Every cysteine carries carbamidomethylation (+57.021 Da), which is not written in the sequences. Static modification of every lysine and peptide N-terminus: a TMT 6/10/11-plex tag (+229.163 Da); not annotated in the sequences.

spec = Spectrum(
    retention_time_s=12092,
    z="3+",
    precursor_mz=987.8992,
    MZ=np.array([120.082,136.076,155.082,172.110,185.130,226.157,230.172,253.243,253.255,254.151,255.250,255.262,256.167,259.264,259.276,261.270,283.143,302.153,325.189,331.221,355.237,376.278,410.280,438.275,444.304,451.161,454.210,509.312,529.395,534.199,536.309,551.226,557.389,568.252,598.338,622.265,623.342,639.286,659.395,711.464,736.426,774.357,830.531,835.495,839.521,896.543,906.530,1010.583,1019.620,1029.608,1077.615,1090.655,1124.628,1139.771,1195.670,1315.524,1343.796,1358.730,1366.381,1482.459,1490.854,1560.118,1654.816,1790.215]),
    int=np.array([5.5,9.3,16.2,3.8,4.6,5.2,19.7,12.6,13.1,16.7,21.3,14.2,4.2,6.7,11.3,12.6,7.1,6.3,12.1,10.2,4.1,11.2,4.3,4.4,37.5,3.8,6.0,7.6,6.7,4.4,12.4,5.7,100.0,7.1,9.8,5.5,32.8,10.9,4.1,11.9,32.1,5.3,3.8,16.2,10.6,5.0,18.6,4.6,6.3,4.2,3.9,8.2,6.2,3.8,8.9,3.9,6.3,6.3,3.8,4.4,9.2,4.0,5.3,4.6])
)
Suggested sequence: TLIPGQGNNAYIFPGVALAVISCK, very strong, 99%
Mods: only the fixed ones; Molecular formula: C130[13C]8H223N31[15N]2O36S; Calculated mass: 2960.6563 Da; Mass error: +6.6 ppm; Bonds covered: 19 of 23; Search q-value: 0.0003; Protein: Malic enzyme (MGAL_10B040490, A0A8B6DP52); Protein's organism: Mytilus galloprovincialis; Observed mass: 2960.676 Da
Matched peaks: 557.39 is b3+, 444.30 is b2+, 623.34 is y3+, 736.43 is y4+, 230.17 is tag ion, 906.53 is y6+, 254.15 is internal PGV, 155.08 is internal PG, 835.50 is y5+, 536.31 is y2+, 325.19 is internal PGVA, 711.46 is b5+, 376.28 is y1+, 839.52 is b6+, 331.22 is b1+, 136.08 is Y immonium, 1195.67 is b10+, 1090.66 is y8+, 509.31 is internal PGVALA, 568.25 is internal PGQGNN, 283.14 is internal PGQ, 529.40 is a3+, 1358.73 is b11+, 1019.62 is y7+, 1343.80 is y11+, 302.15 is internal FPG, 1124.63 is b9+, 454.21 is internal PGQGN, 120.08 is F immonium, 896.54 is b7+, 185.13 is internal AL, 1010.58 is b8+, 438.28 is internal PGVAL, 256.17 is internal ALA, 355.24 is internal VALA

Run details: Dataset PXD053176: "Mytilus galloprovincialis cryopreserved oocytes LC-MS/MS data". Taxonomy: Mytilus galloprovincialis. Recorded for this sample: material: oocytes; multiplexed conditions: seawater control, DMSO 1.5 M, ethylene glycol 1.5 M, each cryoprotectant with flash freezing or monitored slow freezing; fraction: 8. Proteolysis: trypsin. The mass spectrometer was LTQ Orbitrap Elite.